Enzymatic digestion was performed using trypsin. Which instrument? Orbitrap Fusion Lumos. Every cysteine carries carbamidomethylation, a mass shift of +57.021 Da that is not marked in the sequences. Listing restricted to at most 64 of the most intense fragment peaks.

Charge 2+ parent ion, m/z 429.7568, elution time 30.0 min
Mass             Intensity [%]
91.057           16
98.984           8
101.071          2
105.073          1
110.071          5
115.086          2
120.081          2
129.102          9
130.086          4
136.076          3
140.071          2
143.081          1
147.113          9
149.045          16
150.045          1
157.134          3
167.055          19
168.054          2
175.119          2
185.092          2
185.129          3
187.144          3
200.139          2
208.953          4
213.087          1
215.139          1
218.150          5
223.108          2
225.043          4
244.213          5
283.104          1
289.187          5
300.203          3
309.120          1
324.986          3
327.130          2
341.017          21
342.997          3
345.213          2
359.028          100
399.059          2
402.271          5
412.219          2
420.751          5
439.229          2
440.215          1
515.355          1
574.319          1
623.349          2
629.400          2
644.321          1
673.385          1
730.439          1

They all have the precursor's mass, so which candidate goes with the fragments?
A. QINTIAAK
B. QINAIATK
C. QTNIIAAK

Candidate C, QTNIIAAK. Ion types: b and y; matched: 5 for A, 2 for B and 7 for C.

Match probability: 0.99
Interpreted peaks: 147.11 = y1; 129.10 = y1-H2O; 289.19 = y3; 420.75 = prec-H2O++; 218.15 = y2; 402.27 = y4; 130.09 = y1-NH3; 101.07 = a1; 439.23 = b4-H2O; 327.13 = b3-NH3; 623.35 = b6-H2O; 629.40 = y6; 200.14 = y2-H2O; 730.44 = y7; 213.09 = b2-NH3; 515.36 = y5; 440.22 = b4-NH3